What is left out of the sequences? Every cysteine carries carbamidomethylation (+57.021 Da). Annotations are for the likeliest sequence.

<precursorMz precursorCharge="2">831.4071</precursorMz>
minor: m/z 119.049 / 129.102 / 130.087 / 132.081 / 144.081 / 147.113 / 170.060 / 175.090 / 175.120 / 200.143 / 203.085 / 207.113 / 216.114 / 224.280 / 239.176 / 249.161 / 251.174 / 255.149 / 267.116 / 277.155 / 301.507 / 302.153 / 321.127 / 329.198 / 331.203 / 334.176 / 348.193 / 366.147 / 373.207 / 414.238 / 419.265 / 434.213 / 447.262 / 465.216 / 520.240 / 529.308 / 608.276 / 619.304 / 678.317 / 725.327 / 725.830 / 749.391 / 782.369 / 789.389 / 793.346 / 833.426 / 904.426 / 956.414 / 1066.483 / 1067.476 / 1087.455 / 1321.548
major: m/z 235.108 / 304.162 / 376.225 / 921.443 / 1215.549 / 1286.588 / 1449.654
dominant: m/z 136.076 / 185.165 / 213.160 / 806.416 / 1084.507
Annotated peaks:
y1 147.11
y3 373.21
y4 529.31
y6 749.39
y7 806.42
y8 921.44
y9 1084.51
y10 1215.55
y10²⁺ 608.28
y11 1286.59
y12 1449.65
y12²⁺ 725.33
b2 213.16
b3 376.23
b4 447.26
y1-H2O 129.10
y1-NH3 130.09
y7-NH3 789.39
y8-NH3 904.43
y9-H2O 1066.48
y9-NH3 1067.48
a2 185.17
a4 419.27
int AM-CO 175.09
int AM 203.09
int YA-CO 207.11
int YA 235.11
int LY-CO 249.16
int LY 277.16
int LYA 348.19
int YAM 366.15
int GGYR 434.21
imm Y 136.08
y12²⁺ M+1 725.83
Rank 1: VLYAMYDGGYRPEK
Probability correct: 0.99
PTMs: none
Calculated monoisotopic mass: 1660.7919 Da
Cleavages seen: 10 of 13
Source protein: DNA gyrase subunit A (gyrA, A0ABY6I8N7)
Location: 63-76
Protein's organism: Streptomyces peucetius
Order not shown by the fragments: V1-L2, G9-Y10, P12-E13

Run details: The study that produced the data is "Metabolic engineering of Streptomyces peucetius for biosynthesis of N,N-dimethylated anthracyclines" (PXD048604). The biological source of the sample is Streptomyces peucetius subsp. caesius. For digestion, trypsin was used. Setup: Q Exactive HF, HCD.